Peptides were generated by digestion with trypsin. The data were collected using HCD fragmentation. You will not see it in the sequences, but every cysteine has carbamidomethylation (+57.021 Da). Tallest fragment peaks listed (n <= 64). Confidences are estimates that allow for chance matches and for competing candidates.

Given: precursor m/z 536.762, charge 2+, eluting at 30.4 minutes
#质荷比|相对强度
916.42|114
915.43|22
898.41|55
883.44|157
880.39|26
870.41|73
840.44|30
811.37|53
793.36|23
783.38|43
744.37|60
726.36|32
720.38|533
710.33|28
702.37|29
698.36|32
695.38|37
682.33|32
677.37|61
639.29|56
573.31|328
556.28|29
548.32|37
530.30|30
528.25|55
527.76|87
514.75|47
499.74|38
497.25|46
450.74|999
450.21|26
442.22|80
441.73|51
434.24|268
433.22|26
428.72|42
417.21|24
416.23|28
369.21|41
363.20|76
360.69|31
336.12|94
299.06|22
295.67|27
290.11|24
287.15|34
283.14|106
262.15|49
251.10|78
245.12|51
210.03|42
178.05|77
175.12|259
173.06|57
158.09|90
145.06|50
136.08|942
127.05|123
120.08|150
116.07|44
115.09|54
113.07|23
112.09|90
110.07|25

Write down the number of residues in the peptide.
The peptide is 9 residues long.

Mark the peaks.
y1 175.12, y2 262.15, y3 363.20, y4 434.24, y5²⁺ 295.67, y6²⁺ 369.21, y7²⁺ 450.74, b2 173.06, b3 336.12, b5 639.29, b6 710.33, b7 811.37, b8 898.41, y1-NH3 158.09, y2-NH3 245.12, y4-H2O 416.23, y4-NH3 417.21, y5-NH3 573.31, y6-NH3 720.38, y6-NH3²⁺ 360.69, y7-NH3 883.44, y7-H2O²⁺ 441.73, y7-NH3²⁺ 442.22, y8-NH3²⁺ 499.74, b7-H2O 793.36, b8-H2O 880.39, a2 145.06, a6 682.33, a7 783.38, a8 870.41, precursor-H2O²⁺ 527.76, precursor-NH3²⁺ 528.25, imm(R-NH3) 112.09, imm(F) 120.08, imm(Y) 136.08

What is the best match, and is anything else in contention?
1. GDYFRATSR | 0.99

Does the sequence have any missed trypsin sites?
1; cleavage was missed after R5.